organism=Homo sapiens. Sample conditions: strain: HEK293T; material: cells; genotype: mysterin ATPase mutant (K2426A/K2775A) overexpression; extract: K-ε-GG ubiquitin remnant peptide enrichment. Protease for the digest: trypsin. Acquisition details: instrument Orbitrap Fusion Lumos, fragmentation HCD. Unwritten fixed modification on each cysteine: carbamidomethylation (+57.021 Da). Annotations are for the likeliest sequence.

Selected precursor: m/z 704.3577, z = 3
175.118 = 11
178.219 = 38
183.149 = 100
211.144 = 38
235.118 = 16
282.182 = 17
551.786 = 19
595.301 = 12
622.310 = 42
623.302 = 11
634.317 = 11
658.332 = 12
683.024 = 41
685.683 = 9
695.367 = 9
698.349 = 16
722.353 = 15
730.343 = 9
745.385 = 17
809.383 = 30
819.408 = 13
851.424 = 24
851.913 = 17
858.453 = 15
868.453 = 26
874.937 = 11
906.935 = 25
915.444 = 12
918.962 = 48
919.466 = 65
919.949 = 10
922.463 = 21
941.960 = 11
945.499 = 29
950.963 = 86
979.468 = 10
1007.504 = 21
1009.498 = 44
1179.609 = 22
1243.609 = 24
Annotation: 175.118 y1; 183.149 a2; 211.144 b2; 235.118 int. PH; 282.182 b3; 551.786 b9^2; 595.301 b10^2; 622.310 y11^2; 683.024 precursor-64^3; 698.349 precursor-18^3; 722.353 y6; 730.343 y13^2; 745.385 y7-64; 809.383 y7; 868.453 b7; 906.935 y15-17^2; 915.444 y15^2; 918.962 y16-64^2; 919.466 y16-64^2 isotope; 922.463 y8; 941.960 y16-18^2; 945.499 y9-64; 950.963 y16^2; 1007.504 y17^2; 1009.498 y9; 1179.609 y11-64; 1243.609 y11
Candidate sequences: {"PIAQK(+114.04)SEPHSLSSEALM(+15.99)R": 0.99}
PTMs: a diglycine remnant of ubiquitin on K5 and oxidation on M17
Formula: C88H147N27O31S
Theoretical neutral mass: 2110.0477 Da
Precursor error: +1.7 ppm
Explained intensity: 81%
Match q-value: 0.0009
Protein's organism: Homo sapiens
Specificity: one end was not made by the enzyme
Order taken from the database: Q4-K5, S6-E7, P8-H9, S13-M17